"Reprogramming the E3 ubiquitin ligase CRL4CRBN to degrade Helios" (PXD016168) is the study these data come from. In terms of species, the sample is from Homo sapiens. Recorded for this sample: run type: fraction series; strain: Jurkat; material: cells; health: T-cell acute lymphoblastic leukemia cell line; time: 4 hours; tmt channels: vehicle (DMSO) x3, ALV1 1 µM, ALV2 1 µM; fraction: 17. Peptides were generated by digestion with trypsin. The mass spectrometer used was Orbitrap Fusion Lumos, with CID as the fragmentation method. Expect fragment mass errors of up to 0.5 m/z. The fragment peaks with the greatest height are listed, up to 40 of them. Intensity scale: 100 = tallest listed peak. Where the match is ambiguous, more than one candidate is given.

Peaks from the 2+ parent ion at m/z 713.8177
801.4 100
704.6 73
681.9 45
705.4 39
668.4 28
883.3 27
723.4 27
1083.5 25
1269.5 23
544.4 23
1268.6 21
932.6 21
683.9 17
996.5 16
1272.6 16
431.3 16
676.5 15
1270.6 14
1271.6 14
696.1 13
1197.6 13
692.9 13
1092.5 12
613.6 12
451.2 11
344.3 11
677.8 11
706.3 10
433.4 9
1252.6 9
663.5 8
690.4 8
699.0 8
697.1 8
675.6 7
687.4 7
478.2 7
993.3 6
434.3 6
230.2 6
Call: [+229.1629]-NSLC[+57.0215]PMC[+57.0215]C[+57.0215]R (secure)
Chemical formula: C52[13C]4H96N17[15N]O17S4
Error: +1.4 ppm
Intensity explained: 49%
Backbone bonds with an ion: 8 of 8
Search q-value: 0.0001
Source protein: 2-oxoglutarate and iron-dependent oxygenase domain-containing protein 2 (OGFOD2, Q6N063)
Position in protein: 314-322
Residues whose order the peaks leave open: none
What each peak is: b(1) at 344.3; b(2) at 431.3; y(3)-NH3 at 478.2; b(3) at 544.4; b(4)-NH3 at 687.4; prec-H2O++ at 704.6; y(5) at 723.4; b(5) at 801.4; y(6) at 883.3; b(6) at 932.6; y(7) at 996.5; y(8) at 1083.5; b(7) at 1092.5; b(8) at 1252.6